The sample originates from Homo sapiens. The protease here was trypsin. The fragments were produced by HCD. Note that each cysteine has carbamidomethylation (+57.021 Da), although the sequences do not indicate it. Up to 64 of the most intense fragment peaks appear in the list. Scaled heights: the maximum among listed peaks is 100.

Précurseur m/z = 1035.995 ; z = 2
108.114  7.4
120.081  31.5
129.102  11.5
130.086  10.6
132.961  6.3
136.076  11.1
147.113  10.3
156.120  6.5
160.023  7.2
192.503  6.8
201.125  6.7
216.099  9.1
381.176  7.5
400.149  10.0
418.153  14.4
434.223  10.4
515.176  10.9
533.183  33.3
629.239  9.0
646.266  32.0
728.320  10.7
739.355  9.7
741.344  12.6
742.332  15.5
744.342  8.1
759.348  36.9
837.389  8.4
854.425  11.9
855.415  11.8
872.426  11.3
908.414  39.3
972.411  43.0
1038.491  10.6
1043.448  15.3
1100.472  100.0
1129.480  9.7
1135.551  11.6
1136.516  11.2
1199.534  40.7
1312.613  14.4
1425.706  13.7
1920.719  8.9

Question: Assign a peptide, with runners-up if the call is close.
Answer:
1. DSNTDILLVGAPM(ox)YMGTEK	85%
2. DSNTDILLVGAPMYM(ox)GTEK	15%

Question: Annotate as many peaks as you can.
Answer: 129.102 y1-H2O, 130.086 y1-NH3, 136.076 immonium Y, 147.113 y1, 216.099 int(NT), 400.149 b4-H2O, 418.153 b4, 434.223 y4, 515.176 b5-H2O, 533.183 b5, 629.239 b6-NH3, 646.266 b6, 728.320 y6, 741.344 b7-H2O, 742.332 b7-NH3, 759.348 b7, 854.425 b8-H2O, 855.415 b8-NH3, 872.426 b8, 908.414 y8-CH4SO, 972.411 y8, 1043.448 y9, 1100.472 y10, 1199.534 y11, 1312.613 y12, 1425.706 y13

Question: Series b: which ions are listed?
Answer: b4, b5, b6, b7 and b8.

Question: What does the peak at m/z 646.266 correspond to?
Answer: What appears at m/z 646.266 is b6, namely the first 6 residues (DSNTDI), charge 1+.